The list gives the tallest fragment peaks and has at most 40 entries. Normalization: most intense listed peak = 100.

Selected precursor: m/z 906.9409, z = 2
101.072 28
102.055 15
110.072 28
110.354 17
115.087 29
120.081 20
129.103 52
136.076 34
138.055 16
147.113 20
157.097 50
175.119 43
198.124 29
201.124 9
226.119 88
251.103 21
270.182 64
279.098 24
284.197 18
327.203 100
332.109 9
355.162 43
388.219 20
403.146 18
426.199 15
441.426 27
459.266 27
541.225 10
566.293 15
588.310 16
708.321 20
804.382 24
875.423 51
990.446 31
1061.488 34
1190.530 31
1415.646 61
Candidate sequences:
#1 [Carbamyl]-LLGAPQEADASEEGVQR (85%)
Formula: C74H121N23O30 | Matched intensity: 73% | Backbone bonds with an ion: 12 of 16 | Source protein: Cystatin-C (Cst3, P14841) | Protein positions: 29-45 | Protein's organism: Rattus norvegicus | Observed mass: 1811.867 Da | Order not fixed by the main ion series: P5-Q6, S11-E12, G14-Q16
Fragment matches:
ion	m/z
y1 +R	175.119
y4 +GVQ	459.266
y5 +E	588.310
y7 +SE	804.382
y8 +A	875.423
y9 +D	990.446
y10 +A	1061.488
y11 +E	1190.530
y13 +PQ	1415.646
y13++	708.321
b1 +[Carbamyl]-L	157.097
b2 +L	270.182
b3 +G	327.203
a1	129.103
internal-PQ-CO	198.124
internal-PQ	226.119
internal-PQE	355.162
internal-DASE	403.146
internal-APQE	426.199
internal-PQEAD	541.225
imm. Q	101.072
imm. E	102.055

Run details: In terms of species, the sample is from Rattus norvegicus. Sample conditions: method: nanoLC-MS/MS, data-dependent acquisition, label-free. Protein cleavage by trypsin.